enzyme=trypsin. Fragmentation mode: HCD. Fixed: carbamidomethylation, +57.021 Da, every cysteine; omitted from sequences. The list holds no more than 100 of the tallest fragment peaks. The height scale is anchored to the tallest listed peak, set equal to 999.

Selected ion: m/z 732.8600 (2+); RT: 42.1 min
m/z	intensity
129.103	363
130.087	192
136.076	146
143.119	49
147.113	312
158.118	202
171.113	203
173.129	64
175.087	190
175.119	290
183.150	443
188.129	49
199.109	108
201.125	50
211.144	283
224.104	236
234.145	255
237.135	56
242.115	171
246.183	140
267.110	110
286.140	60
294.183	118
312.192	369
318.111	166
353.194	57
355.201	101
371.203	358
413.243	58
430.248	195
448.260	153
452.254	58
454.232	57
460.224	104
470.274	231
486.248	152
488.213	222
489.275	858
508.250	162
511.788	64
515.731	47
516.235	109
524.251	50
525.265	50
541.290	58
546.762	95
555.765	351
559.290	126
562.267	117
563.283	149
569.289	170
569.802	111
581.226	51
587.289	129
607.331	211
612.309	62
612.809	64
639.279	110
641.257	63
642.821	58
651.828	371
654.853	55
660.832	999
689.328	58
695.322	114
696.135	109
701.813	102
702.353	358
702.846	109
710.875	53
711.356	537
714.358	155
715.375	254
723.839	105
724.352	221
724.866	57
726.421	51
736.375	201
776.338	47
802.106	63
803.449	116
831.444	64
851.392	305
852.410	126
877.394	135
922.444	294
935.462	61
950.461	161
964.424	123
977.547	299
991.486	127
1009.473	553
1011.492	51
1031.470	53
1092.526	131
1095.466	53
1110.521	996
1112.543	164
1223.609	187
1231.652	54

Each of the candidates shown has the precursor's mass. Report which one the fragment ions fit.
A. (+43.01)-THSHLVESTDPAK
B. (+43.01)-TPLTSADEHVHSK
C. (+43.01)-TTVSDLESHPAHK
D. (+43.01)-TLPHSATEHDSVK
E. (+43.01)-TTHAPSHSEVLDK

(B)
Matching b and y ions: 2 for A, 16 for B, 5 for C, 6 for D and 3 for E.

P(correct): 0.99
Matched peaks:
y1	147.113
y2	234.145
y3	371.203
y4	470.274
y5	607.331
y6	736.375
y7	851.392
y8	922.444
y9	1009.473
y10	1110.521
y10^2+	555.765
y11	1223.609
y11^2+	612.309
y12^2+	660.832
b2	242.115
b3	355.201
y1-H2O	129.103
y1-NH3	130.087
y3-H2O	353.194
y4-H2O	452.254
y10-H2O	1092.526
y10-H2O^2+	546.762
y12-H2O^2+	651.828
b2-H2O	224.104
b5-H2O	525.265
parent-NH3^2+	724.352
PL-CO internal	183.150
PL internal	211.144
HV internal	237.135
EH internal	267.110
PLT-H2O internal	294.183
PLT internal	312.192
y11^2+ iso1	612.809